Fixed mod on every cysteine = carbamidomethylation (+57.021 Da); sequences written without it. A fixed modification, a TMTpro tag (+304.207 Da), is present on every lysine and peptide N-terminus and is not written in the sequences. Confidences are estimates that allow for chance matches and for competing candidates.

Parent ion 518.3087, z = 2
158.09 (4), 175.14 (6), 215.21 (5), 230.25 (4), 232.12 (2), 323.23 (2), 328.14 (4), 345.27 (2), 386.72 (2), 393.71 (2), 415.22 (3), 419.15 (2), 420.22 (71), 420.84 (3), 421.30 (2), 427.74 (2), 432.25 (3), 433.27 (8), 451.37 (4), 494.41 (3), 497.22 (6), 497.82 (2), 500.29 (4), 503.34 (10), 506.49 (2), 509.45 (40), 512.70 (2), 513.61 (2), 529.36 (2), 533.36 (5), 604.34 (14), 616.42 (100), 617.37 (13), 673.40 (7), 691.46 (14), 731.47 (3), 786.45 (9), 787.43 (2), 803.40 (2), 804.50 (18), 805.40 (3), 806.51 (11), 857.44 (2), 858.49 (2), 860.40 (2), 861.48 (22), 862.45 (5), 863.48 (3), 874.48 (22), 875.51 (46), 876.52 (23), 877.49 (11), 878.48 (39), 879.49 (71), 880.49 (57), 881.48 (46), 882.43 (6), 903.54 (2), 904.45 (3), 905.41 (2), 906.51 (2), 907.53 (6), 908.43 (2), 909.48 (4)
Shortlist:
  DLASLGR - 99%
Modifications: only the fixed ones | Monoisotopic mass: 1034.6045 Da | Backbone bonds with an ion: 6 of 6 | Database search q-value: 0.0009 | Source protein: Vitamin D-binding protein (GC, Q3MHN5) | Order not shown by the fragments: none
Matched peaks: 616.42: y6 | 420.22: b1 | 509.45: parent-H2O(2+) | 861.48: b6 | 804.50: b5 | 691.46: b4 | 604.34: b3 | 617.37: y6 13C | 503.34: y5 | 786.45: b5-H2O | 673.40: b4-H2O | 175.14: y1 | 862.45: b6 13C | 533.36: b2 | 215.21: y2-NH3 | 328.14: y3-NH3 | 158.09: y1-NH3 | 805.40: b5 13C | 432.25: y4 | 415.22: y4-NH3 | 232.12: y2 | 345.27: y3

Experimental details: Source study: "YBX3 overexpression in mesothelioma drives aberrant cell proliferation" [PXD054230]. The sample analysed here came from Homo sapiens. The study examines changes in RNA-binding proteins in malignant pleural mesothelioma using orthogonal organic phase separation (OOPS). Interfaces (RNA-bound proteins) and inputs (total proteome) of three patient-derived mesothelioma cell lines and healthy primary control cells grown under standard conditions were TMT-multiplexed and analysed, with each deposited result covering all cell lines. Experimental condition: material: cultured cells; mixed conditions: mesothelioma patient-derived cell lines 7T, 8T, 13T and healthy primary control cells. The protease here was trypsin. Precursors were fragmented using CID; instrument: Orbitrap Fusion Lumos. Fragment masses are of low resolution, good to about 0.5 m/z.